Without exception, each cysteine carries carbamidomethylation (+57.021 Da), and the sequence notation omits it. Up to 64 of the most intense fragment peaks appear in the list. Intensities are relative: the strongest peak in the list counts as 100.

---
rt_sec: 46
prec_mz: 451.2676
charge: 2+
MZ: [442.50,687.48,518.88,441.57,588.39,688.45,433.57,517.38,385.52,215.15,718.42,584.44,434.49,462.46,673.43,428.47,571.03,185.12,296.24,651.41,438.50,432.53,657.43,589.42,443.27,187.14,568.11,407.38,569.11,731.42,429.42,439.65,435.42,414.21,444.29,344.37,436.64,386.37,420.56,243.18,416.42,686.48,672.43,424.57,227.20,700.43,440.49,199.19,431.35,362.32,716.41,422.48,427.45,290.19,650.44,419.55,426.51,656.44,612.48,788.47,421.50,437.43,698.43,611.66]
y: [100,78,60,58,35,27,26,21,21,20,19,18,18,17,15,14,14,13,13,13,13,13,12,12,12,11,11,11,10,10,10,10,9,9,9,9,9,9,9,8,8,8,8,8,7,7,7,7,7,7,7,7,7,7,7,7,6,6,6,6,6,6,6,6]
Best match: LTVAALEGK
Est. probability: 0.99
Runners-up: none found
Modified residues: none | Molecular formula: C40H72N10O13 | Calculated monoisotopic mass: 900.5280 Da | Precursor mass error: -8.2 ppm | Explained intensity: 35% | Bond coverage: 5 of 8 | Order taken from the database: A5-E7, G8-K9
Explained peaks: y5 at 517.38; y6 at 588.39; y7 at 687.48; y7^2 at 344.37; y8 at 788.47; b2 at 215.15; b7 at 698.43; b3-H2O at 296.24; a2 or y2-NH3 at 187.14; precursor-H2O^2 at 442.50; y6 13C at 589.42; y7 13C at 688.45

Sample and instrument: Proteolysis: trypsin. Note that the instrument was LTQ Orbitrap Velos. Low-resolution MS/MS; allow 0.5 m/z on fragment masses.